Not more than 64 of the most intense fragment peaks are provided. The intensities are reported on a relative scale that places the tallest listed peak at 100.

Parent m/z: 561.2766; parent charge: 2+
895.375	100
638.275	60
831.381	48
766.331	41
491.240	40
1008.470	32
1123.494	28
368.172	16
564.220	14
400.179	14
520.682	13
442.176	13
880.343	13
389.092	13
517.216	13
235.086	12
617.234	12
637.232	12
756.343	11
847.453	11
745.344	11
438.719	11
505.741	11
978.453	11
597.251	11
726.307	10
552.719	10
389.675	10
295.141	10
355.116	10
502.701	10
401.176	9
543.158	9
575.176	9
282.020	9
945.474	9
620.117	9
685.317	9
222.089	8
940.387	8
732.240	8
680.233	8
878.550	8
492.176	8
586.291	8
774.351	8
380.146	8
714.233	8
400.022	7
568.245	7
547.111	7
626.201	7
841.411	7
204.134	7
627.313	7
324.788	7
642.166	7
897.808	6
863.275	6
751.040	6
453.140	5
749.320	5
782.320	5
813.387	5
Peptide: LIEQM(+15.99)TENK (99%)
Molecular formula: C46H80N12O18S
Monoisotopic mass: 1120.5434 Da
Share of listed intensity explained: 37%
Bond coverage: 5 of 8
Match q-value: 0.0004
From protein: RAD50-interacting protein 1 (RINT1, Q08DT8)
Species: Bos taurus
Neutral mass: 1120.539 Da
Order not fixed by the main ion series: T6-K9
Assigned peaks: 491.240 y4 | 638.275 y5 | 766.331 y6 | 831.381 y7-64 | 895.375 y7 | 1008.470 y8

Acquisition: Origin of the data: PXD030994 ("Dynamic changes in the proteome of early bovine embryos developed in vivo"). The sample originates from Bos taurus. Embryo pools lysed, reduced, alkylated and Trypsin/LysC digested with PreOmics iST kit; one embryo-equivalent (~300 ng) on Aurora C18 nanoLC column, 120 min gradient, timsTOF Pro DDA-PASEF; spectral counting quantification. Sample details: strain: Holstein (donor dams); material: pooled embryos; setting: developed in vivo; time: 8-12 cell stage. Digest: trypsin. Measured on timsTOF Pro.